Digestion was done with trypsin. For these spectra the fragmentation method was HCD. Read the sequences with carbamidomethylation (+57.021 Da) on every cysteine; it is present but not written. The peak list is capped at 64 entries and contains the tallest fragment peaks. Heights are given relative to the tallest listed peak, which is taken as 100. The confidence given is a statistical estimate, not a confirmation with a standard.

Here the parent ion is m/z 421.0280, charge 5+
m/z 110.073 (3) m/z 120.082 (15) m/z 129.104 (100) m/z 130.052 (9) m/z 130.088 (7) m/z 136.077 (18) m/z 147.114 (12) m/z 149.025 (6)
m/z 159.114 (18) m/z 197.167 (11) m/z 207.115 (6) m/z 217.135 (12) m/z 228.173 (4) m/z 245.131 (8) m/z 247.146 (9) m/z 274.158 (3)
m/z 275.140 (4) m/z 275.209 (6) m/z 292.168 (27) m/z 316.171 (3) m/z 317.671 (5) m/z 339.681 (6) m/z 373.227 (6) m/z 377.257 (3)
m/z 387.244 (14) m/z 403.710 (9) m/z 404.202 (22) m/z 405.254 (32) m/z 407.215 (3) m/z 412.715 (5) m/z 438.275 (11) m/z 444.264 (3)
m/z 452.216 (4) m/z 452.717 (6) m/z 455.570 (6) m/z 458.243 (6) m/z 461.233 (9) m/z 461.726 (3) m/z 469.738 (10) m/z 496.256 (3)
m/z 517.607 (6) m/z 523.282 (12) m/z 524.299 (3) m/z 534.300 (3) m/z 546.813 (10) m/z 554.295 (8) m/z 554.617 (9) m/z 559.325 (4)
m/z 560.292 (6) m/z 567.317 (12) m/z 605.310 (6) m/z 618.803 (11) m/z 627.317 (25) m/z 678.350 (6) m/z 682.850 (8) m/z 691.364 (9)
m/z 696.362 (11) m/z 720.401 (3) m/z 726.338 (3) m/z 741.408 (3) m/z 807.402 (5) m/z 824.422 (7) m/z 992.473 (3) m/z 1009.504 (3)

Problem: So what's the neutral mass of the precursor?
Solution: Result 2100.104 Da; calc: (m/z − 1.00728) × 5.

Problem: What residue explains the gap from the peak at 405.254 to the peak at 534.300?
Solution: It works out to 129.046, which fits glutamate (E) (residue mass 129.043).

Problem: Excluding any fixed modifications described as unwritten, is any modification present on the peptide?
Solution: No modifications to list.

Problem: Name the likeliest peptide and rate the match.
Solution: KYLESVKPFANQEEYKK [very high]

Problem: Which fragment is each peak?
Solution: y1 = 147.114, y2 = 275.209, y3 = 438.275, y4 = 567.317, y5 = 696.362, y6 = 824.422, y6++ = 412.715, y7++ = 469.738, y8 = 1009.504, y10++ = 627.317, y11++ = 691.364, y13+++ = 523.282, b2 = 292.168, b3 = 405.254, b4 = 534.300, b6 = 720.401, b9++ = 546.813, y1-H2O = 129.104, y1-NH3 = 130.088, y5-H2O = 678.350, y5-H2O++ = 339.681, y6-NH3 = 807.402, y6-H2O++ = 403.710, y6-NH3++ = 404.202, y8-NH3 = 992.473, y8-H2O++ = 496.256, y10-NH3++ = 618.803, y11-NH3++ = 682.850, b2-H2O = 274.158, b2-NH3 = 275.140, b3-H2O = 387.244, a3 = 377.257, int PF-CO = 217.135, int VK = 228.173, int PF = 245.131, int PFA = 316.171, int KPF = 373.227, int KPFA = 444.264, imm(F) = 120.082, imm(Y) = 136.077

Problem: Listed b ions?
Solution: b2, b3, b4, b6 and b9.

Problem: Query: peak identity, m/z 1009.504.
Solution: At m/z 1009.504 the ion is y8, which denotes the last 8 residues (ANQEEYKK), charge 1+.

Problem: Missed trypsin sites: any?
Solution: missed=2; after K1 and K16.

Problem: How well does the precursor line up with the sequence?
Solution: The calculated m/z comes out at 421.0251, for an error of +6.9 ppm.